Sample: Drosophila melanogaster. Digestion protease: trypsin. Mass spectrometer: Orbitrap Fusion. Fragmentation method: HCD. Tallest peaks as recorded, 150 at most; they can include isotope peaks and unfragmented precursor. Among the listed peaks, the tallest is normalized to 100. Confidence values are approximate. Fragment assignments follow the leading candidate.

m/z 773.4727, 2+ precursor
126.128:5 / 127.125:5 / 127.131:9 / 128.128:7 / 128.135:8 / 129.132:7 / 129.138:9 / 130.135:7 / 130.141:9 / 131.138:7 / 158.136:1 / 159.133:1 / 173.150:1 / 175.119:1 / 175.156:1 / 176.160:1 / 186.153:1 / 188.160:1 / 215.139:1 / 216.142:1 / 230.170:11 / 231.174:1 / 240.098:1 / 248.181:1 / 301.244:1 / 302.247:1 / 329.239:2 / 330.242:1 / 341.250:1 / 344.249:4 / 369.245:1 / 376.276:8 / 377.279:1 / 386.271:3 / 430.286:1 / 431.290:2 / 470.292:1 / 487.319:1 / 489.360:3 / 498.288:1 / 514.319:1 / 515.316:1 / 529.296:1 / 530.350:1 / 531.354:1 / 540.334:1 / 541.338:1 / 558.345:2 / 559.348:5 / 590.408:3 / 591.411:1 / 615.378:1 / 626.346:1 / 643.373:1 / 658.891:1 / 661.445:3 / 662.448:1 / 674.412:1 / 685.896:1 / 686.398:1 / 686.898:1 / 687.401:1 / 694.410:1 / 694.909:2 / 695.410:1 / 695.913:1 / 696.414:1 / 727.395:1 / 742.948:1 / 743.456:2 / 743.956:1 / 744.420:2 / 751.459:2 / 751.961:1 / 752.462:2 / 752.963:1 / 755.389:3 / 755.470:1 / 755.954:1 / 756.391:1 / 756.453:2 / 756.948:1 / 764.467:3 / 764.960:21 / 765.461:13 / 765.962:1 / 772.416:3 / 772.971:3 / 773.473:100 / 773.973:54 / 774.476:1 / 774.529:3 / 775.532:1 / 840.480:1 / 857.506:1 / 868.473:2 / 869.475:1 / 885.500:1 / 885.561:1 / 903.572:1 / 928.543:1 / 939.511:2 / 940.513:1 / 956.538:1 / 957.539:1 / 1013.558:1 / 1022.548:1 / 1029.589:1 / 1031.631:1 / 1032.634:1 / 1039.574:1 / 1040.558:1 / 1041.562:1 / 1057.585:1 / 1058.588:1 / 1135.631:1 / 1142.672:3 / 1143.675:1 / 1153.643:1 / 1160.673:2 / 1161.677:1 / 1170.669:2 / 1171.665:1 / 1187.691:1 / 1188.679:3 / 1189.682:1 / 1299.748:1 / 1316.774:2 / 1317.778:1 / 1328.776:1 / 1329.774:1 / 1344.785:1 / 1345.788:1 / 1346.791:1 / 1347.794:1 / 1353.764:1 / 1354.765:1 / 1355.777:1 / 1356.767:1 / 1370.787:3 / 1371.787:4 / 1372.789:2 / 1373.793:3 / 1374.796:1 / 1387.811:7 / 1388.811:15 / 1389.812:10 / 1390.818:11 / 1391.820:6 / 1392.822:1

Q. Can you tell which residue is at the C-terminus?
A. K = lysine.

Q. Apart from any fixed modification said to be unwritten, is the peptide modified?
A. Yes, the peptide is modified: a TMT 6/10/11-plex tag on the N-terminus and a TMT 6/10/11-plex tag on K9.

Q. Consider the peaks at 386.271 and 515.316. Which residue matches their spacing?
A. A residue mass of 129.043, that of glutamate (E), matches the observed gap of 129.045.

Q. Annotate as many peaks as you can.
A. 376.276 is y1, 489.360 is y2, 590.408 is y3, 661.445 is y4, 903.572 is y6, 1031.631 is y7, 1160.673 is y8, 386.271 is b1, 515.316 is b2, 643.373 is b3, 885.500 is b5, 956.538 is b6, 1057.585 is b7, 529.296 is b7 2+, 1170.669 is b8, 885.561 is y6-H2O, 1142.672 is y8-H2O, 498.288 is b2-NH3, 626.346 is b3-NH3, 755.389 is b4-NH3, 868.473 is b5-NH3, 939.511 is b6-NH3, 1039.574 is b7-H2O, 1040.558 is b7-NH3, 1153.643 is b8-NH3, 487.319 is a2, 615.378 is a3, 857.506 is a5, 928.543 is a6, 1029.589 is a7, 764.467 is parent-H2O 2+, 764.960 is parent-NH3 2+, 773.473 is parent 2+, 230.170 is cleaved tag, 126.128 is reporter ion, 127.125 is reporter ion, 127.131 is reporter ion, 128.128 is reporter ion, 128.135 is reporter ion, 129.132 is reporter ion, 129.138 is reporter ion, 130.135 is reporter ion, 130.141 is reporter ion, 131.138 is reporter ion, 231.174 is cleaved tag 13C, 377.279 is y1 13C, 591.411 is y3 13C, 662.448 is y4 13C, 756.391 is b4-NH3 13C, 765.461 is parent-NH3 2+ 13C, 765.962 is parent-NH3 2+ 13C2, 773.973 is parent 2+ 13C, 774.476 is parent 2+ 13C2, 869.475 is b5-NH3 13C, 940.513 is b6-NH3 13C, 957.539 is b6 13C, 1032.634 is y7 13C, 1041.562 is b7-NH3 13C, 1058.588 is b7 13C, 1143.675 is y8-H2O 13C, 1161.677 is y8 13C, 1171.665 is b8 13C

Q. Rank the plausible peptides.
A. [TMT6plex]-REQELATLK[TMT6plex]
P(correct): 99%

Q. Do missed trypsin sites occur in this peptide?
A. 1 missed, following R1.

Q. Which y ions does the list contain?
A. y1, y2, y3, y4, y6, y7 and y8.

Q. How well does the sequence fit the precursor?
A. The error is +1.1 ppm, given a calculated m/z of 773.4719.